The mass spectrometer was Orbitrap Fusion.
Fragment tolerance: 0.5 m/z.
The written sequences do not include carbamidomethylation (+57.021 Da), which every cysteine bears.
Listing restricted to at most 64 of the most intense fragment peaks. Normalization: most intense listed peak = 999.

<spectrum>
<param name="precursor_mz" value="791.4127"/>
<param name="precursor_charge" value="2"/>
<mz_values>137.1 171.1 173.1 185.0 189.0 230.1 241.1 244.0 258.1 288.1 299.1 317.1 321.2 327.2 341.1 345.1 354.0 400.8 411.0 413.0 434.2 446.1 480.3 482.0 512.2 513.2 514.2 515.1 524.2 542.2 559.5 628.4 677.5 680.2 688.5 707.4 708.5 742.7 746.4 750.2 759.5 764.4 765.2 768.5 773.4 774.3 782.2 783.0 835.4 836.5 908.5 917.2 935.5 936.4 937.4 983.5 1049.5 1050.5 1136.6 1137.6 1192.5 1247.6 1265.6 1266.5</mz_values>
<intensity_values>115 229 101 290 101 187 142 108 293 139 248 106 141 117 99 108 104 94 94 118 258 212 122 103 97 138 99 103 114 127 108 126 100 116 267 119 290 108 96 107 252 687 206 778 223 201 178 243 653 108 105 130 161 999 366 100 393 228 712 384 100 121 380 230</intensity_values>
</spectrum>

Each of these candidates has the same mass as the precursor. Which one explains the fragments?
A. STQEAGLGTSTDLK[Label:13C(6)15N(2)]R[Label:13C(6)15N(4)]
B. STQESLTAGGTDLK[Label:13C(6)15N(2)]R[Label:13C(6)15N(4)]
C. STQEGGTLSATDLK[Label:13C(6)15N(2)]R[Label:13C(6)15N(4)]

STQESLTAGGTDLK[Label:13C(6)15N(2)]R[Label:13C(6)15N(4)], choice B.

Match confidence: high, 99%
Assigned peaks:
- 185.0: y1
- 321.2: y2
- 434.2: y3
- 707.4: y6
- 764.4: y7
- 835.4: y8
- 936.4: y9
- 1049.5: y10
- 1136.6: y11
- 1265.6: y12
- 189.0: b2
- 317.1: b3
- 446.1: b4
- 1247.6: y12-H2O
- 171.1: b2-H2O
- 299.1: b3-H2O
- 515.1: b5-H2O
- 782.2: p-H2O++
- 765.2: y7 isotope
- 836.5: y8 isotope
- 937.4: y9 isotope
- 1050.5: y10 isotope
- 1137.6: y11 isotope
- 1266.5: y12 isotope